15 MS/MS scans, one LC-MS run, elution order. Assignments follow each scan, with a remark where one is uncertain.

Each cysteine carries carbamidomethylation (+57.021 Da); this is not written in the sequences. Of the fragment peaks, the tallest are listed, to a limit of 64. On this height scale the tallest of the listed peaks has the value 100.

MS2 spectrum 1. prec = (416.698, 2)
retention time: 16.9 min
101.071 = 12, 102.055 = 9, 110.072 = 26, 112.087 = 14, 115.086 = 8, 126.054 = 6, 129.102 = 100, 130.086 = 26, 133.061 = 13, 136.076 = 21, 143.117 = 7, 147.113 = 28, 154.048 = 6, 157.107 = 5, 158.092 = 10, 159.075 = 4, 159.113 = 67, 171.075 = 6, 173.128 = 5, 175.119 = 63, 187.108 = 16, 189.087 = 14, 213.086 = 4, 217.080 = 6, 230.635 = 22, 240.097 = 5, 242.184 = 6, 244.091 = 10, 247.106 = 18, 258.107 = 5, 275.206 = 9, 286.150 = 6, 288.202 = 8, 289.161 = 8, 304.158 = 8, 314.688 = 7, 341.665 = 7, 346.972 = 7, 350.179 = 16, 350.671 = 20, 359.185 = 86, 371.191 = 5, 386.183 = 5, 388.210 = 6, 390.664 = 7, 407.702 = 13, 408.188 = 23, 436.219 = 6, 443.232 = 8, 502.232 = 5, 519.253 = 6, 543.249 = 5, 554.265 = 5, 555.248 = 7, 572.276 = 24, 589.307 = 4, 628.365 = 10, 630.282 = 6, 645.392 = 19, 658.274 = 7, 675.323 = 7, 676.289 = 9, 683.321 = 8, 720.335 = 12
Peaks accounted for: none
ID: unidentified

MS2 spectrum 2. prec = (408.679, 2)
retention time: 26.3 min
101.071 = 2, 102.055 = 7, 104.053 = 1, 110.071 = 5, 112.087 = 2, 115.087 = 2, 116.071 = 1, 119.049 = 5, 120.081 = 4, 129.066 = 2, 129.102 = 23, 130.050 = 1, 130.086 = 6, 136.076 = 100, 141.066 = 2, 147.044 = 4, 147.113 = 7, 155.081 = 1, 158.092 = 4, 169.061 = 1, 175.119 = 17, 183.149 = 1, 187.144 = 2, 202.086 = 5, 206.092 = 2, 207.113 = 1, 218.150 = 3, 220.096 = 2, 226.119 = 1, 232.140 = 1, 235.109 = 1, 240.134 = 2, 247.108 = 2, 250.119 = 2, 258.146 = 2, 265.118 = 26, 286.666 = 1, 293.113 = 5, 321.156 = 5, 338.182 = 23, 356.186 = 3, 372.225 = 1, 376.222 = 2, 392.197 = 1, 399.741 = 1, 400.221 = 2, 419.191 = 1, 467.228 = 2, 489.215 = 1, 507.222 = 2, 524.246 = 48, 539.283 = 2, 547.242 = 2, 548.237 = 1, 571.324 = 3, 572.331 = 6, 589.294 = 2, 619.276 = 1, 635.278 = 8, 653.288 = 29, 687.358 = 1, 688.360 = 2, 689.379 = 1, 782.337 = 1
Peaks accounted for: none
ID: no confident match

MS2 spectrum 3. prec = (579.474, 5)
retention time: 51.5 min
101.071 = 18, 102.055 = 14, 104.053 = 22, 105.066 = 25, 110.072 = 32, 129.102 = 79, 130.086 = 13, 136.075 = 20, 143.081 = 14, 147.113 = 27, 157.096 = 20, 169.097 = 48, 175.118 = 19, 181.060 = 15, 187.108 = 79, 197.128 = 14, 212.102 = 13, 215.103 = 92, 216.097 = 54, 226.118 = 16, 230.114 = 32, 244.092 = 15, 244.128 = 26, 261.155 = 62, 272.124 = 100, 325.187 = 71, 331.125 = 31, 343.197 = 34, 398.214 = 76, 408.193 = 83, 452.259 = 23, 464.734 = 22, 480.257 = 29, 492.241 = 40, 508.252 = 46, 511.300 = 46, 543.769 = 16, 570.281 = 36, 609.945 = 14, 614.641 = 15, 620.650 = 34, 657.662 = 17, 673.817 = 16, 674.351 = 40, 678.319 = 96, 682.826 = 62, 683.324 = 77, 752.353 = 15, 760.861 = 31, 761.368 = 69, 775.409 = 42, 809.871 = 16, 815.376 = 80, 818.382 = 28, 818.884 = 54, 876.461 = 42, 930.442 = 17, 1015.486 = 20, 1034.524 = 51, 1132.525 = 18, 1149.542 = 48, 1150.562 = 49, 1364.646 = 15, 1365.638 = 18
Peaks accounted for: none
ID: not identified
Some peaks fit a peptide that may have been co-isolated: VDGVSQDGTTTYIHNK (3+, m/z 578.95): 147.113 y1+, 215.103 b2+, 261.155 y2+, 272.124 b3+, 398.214 y3+, 511.300 y4+, 775.409 y6+, 876.461 y7+, 1034.524 y9+, 1364.646 y12+

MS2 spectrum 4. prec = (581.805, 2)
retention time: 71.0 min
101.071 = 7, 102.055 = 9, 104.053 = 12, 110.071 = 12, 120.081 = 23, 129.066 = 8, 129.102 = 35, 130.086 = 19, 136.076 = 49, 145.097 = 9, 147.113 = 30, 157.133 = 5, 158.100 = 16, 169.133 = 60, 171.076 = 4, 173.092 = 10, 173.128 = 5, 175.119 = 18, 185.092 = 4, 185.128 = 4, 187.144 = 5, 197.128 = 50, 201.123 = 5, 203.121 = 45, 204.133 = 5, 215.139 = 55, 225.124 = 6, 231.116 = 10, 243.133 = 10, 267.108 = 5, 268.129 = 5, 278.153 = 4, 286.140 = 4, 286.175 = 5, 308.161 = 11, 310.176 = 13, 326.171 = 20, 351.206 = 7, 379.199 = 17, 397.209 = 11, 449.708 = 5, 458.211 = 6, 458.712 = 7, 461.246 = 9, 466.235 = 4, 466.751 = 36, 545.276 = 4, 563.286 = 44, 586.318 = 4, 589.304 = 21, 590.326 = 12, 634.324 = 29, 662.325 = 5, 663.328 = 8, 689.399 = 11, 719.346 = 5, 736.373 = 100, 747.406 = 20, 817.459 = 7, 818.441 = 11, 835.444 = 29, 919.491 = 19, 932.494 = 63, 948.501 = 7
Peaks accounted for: 175.119 y1+ +R, 461.246 y4+ +NTA, 589.304 y5+ +Q, 736.373 y6+ +F, 835.444 y7+ +V, 932.494 y8+ +P, 466.751 y8++, 231.116 b2+ +MV, 719.346 y6-NH3+, 203.121 a2+, 101.071 immonium Q, 104.053 immonium M, 120.081 immonium F
ID: MVPVFQNTAR (98%)
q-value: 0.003
Order not fixed by the main ion series: M1-V2, N7-A9
Probably co-isolated: EITALAPSTMK (2+, m/z 581.31): 147.113 y1+, 243.133 b2+, 278.153 y2+, 379.199 y3+, 466.235 y4+, 563.286 y5+, 634.324 y6+, 747.406 y7+, 818.441 y8+, 919.491 y9+

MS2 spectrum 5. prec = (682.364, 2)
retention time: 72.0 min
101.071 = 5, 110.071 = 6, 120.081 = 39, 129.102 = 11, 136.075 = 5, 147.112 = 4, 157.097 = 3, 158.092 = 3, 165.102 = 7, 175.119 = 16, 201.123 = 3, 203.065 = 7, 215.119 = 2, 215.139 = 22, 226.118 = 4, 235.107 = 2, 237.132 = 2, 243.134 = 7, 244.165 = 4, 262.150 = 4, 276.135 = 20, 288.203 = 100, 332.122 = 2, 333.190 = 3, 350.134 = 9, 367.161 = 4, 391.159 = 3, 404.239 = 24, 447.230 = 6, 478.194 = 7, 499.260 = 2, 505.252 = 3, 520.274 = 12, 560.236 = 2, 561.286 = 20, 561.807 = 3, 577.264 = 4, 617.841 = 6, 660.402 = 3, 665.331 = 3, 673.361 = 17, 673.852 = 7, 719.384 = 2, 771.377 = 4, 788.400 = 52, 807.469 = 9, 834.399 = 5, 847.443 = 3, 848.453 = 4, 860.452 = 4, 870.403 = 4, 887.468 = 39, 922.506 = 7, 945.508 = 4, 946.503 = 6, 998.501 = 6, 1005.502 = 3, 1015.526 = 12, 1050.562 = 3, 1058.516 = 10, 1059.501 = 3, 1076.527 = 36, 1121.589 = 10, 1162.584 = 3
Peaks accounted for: none
ID: no reliable match
Some peaks fit a peptide that may have been co-isolated: SDFQVNLNNASR (2+, m/z 682.83): 175.119 y1+, 203.065 b2+, 262.150 y2+, 333.190 y3+, 350.134 b3+, 447.230 y4+, 478.194 b4+, 577.264 b5+, 788.400 y7+, 887.468 y8+, 1015.526 y9+

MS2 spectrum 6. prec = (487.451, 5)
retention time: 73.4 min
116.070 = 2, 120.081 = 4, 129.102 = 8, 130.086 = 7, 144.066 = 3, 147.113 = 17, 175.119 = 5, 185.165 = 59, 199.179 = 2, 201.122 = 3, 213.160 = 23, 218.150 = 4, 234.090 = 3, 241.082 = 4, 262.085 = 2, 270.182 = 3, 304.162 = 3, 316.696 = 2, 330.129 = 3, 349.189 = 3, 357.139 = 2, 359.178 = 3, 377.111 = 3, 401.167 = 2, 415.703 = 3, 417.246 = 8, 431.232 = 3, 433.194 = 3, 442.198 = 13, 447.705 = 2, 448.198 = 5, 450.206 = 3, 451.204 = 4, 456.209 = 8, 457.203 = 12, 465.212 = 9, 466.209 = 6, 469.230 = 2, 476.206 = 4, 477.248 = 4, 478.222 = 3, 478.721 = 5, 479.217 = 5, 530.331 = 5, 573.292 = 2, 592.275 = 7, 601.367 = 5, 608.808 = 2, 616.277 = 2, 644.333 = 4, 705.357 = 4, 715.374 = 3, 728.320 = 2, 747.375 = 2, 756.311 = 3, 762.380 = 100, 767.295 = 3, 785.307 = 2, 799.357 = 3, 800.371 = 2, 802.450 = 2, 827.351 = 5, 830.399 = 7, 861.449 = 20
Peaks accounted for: none
ID: no confident match

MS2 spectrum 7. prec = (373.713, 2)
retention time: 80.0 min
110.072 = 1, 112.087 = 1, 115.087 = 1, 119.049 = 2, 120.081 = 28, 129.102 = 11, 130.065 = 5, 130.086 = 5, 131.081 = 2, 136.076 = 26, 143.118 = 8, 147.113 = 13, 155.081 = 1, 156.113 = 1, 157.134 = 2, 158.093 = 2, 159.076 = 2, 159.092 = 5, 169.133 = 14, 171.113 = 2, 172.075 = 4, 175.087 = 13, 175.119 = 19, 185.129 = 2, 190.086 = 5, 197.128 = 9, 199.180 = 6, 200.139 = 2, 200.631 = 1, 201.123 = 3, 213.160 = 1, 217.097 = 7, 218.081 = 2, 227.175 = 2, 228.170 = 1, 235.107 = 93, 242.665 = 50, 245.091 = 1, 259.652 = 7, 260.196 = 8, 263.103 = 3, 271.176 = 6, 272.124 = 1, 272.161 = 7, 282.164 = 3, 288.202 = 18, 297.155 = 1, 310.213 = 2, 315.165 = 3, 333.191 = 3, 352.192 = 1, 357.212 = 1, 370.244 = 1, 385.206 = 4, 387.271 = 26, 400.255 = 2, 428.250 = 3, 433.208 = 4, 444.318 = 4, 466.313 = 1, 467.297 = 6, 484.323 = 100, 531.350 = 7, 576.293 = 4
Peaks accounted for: none
ID: unknown

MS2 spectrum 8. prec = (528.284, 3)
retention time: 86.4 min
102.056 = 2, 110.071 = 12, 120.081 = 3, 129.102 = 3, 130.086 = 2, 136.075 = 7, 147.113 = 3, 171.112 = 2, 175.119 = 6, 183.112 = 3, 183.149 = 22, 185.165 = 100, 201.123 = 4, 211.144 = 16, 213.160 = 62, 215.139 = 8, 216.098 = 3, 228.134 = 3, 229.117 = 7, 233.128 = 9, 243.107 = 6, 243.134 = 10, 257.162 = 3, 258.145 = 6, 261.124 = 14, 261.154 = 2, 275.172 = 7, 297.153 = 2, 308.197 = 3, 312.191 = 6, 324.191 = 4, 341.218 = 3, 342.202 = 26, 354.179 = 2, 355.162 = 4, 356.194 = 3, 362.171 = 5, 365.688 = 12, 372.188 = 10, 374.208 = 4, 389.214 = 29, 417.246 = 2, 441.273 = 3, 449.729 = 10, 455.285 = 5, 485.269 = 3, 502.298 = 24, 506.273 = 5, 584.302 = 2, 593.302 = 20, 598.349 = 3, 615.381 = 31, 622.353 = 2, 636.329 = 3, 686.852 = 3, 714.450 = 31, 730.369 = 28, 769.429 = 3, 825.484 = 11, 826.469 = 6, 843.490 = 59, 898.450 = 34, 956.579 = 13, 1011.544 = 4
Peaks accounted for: none
ID: unidentified
Some peaks fit a peptide that may have been co-isolated: VLEVLLNQK (2+, m/z 528.33): 147.113 y1+, 213.160 b2+, 275.172 y2+, 342.202 b3+, 389.214 y3+, 441.273 b4+, 502.298 y4+, 615.381 y5+, 714.450 y6+, 843.490 y7+, 956.579 y8+

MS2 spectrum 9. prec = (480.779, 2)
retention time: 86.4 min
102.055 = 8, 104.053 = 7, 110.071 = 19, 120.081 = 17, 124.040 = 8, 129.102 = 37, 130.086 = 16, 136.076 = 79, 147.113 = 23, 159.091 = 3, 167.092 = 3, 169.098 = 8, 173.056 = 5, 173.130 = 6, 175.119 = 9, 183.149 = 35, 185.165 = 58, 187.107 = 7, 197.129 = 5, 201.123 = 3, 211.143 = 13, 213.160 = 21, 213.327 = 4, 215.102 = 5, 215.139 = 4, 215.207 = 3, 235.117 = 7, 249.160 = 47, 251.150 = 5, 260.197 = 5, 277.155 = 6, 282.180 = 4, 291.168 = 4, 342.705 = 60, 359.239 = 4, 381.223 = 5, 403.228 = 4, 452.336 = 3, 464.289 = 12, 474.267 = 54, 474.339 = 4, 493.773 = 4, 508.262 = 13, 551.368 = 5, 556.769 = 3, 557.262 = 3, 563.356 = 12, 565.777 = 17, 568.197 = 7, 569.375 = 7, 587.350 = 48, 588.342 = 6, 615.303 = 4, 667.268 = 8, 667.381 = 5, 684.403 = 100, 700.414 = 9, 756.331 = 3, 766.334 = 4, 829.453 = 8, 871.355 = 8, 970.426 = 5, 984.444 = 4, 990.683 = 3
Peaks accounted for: 403.228 y3+ +LRD, 474.267 y4+ +A, 587.350 y5+ +L, 684.403 y6+ +P, 342.705 y6++, 277.155 b2+ +LY, 667.381 y6-NH3+, 829.453 y7-H2O+, 249.160 a2+, 183.149 internal-PL-CO, 211.143 internal-PL, 282.180 internal-PLA, 551.368 internal-PLALR, 136.076 immonium Y
ID: LYPLALRD (65%)

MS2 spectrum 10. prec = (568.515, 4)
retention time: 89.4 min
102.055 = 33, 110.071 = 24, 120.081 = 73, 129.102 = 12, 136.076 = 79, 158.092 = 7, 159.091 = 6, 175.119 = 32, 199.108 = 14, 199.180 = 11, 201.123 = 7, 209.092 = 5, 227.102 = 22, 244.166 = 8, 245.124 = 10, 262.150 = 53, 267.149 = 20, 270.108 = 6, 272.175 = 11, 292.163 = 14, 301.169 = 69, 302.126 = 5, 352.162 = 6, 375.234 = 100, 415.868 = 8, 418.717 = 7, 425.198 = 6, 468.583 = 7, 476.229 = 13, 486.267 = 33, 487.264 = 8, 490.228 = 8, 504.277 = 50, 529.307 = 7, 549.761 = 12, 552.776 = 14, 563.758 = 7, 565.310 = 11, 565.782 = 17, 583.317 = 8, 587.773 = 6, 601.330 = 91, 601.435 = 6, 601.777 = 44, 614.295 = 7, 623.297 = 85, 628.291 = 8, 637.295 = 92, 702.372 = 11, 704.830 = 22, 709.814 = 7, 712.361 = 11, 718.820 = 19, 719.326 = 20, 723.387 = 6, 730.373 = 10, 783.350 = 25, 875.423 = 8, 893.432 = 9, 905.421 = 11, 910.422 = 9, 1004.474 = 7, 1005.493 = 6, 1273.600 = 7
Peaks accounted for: 175.119 y1+ +R, 375.234 y3+ +TV, 504.277 y4+ +E, 601.330 y5+ +P, 301.169 y5++, 201.123 b2+ +TV, 158.092 y1-NH3+, 486.267 y4-H2O+, 583.317 y5-H2O+, 292.163 y5-H2O++, 783.350 y14-NH3++, 102.055 immonium E, 136.076 immonium Y
ID: TVQCLSYTGQASVDCPETVR (90%)
Order not fixed by the main ion series: T1-V2, Q3-C15, T18-V19

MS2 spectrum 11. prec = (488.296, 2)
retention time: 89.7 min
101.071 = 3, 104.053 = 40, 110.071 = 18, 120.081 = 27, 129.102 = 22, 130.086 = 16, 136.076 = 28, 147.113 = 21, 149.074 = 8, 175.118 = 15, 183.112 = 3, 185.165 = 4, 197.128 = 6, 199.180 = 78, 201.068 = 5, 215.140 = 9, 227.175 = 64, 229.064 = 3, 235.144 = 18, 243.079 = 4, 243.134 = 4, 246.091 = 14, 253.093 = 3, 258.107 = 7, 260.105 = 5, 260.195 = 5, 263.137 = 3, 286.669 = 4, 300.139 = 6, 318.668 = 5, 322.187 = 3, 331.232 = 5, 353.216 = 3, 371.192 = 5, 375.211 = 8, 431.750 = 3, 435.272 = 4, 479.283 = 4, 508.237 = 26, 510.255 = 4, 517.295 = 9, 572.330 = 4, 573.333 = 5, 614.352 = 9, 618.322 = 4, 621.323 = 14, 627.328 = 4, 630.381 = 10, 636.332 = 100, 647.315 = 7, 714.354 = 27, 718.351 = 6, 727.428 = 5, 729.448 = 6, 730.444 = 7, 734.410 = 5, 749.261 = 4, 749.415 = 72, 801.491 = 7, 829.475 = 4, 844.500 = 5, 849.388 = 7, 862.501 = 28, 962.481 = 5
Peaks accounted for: 147.113 y1+ +K, 260.195 y2+ +L, 636.332 y5+ +DNF, 318.668 y5++, 749.415 y6+ +L, 375.211 y6++, 862.501 y7+ +L, 431.750 y7++, 227.175 b2+ +LL, 829.475 b7+, 129.102 y1-H2O+, 130.086 y1-NH3+, 618.322 y5-H2O+, 844.500 y7-H2O+, 199.180 a2+, 479.283 p-H2O++, 120.081 immonium F
ID: LLLDNFLK (60%)
Probably co-isolated: MNVLADALK (2+, m/z 487.77): 246.091 b2+, 331.232 y3+, 517.295 y5+, 630.381 y6+, 729.448 y7+

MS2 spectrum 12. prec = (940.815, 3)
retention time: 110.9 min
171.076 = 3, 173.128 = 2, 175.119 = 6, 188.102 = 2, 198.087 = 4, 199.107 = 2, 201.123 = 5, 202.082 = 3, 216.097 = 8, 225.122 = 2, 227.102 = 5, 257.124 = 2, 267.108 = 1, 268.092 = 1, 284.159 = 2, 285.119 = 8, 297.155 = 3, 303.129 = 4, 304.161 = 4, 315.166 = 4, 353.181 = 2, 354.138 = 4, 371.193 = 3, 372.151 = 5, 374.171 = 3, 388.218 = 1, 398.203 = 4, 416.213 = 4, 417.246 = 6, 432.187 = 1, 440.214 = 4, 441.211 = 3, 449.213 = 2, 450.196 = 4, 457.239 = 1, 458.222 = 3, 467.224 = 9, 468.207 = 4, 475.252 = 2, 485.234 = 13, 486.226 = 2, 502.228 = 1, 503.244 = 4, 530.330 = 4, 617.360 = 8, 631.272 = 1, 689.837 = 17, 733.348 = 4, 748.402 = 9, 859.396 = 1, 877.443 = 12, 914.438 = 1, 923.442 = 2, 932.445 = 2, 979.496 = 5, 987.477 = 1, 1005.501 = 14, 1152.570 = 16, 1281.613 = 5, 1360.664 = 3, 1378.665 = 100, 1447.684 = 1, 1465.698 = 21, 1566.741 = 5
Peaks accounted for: none
ID: no reliable match
Some peaks fit a peptide that may have been co-isolated: LSNTSPEFQEMSLLER (2+, m/z 940.96): 175.119 y1+, 201.123 b2+, 304.161 y2+, 315.166 b3+, 416.213 b4+, 417.246 y3+, 503.244 b5+, 530.330 y4+, 617.360 y5+, 748.402 y6+, 877.443 y7+, 1005.501 y8+, 1152.570 y9+, 1281.613 y10+, 1378.665 y11+, 1465.698 y12+, 1566.741 y13+

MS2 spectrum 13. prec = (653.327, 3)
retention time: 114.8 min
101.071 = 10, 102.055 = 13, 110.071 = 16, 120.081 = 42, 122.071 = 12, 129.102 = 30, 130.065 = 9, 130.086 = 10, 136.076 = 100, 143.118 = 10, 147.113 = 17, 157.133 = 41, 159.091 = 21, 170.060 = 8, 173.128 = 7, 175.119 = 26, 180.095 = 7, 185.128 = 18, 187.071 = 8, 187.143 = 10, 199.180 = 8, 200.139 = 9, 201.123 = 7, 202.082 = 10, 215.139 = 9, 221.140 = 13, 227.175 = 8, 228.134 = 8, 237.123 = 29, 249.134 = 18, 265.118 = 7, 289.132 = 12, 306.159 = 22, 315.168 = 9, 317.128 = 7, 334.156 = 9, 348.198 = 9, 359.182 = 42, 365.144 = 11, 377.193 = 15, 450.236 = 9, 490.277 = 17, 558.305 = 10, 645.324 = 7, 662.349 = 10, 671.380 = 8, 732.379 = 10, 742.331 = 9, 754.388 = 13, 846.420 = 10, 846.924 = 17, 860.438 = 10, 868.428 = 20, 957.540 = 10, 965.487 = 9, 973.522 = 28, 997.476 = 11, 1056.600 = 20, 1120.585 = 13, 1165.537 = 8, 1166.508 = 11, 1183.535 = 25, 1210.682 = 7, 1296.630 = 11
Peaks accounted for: none
ID: unidentified

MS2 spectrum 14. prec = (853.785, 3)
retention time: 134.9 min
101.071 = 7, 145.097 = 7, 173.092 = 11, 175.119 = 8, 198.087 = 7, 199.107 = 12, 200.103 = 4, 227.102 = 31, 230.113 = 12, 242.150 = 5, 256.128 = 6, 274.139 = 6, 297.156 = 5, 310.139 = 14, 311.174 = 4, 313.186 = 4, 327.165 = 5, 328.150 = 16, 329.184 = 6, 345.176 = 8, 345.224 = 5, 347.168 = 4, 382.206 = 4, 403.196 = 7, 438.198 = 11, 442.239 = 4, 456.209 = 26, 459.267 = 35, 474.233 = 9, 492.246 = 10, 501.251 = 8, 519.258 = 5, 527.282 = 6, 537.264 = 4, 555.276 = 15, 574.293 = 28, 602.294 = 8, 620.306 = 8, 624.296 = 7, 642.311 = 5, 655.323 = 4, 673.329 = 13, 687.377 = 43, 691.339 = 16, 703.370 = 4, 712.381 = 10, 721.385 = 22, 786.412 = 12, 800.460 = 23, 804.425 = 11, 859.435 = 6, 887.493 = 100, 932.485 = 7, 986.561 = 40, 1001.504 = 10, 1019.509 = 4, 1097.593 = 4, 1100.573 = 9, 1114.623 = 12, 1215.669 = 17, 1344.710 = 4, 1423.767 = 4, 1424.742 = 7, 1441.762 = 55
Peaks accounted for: none
ID: not identified

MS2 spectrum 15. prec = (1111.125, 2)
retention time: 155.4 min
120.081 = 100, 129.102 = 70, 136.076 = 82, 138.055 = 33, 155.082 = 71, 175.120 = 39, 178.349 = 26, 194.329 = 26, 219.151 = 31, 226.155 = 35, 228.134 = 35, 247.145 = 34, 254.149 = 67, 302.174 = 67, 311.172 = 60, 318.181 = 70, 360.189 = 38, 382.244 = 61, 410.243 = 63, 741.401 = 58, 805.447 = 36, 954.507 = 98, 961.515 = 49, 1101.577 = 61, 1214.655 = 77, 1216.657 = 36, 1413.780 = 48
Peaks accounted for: none
ID: none found

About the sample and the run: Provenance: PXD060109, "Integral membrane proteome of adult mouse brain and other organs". The sample derives from Mus musculus. The sample: genotype: wild type; material: intestine; extract: integral membrane fraction (carbonate-extracted); time: adult. Digestion of the proteins employed trypsin.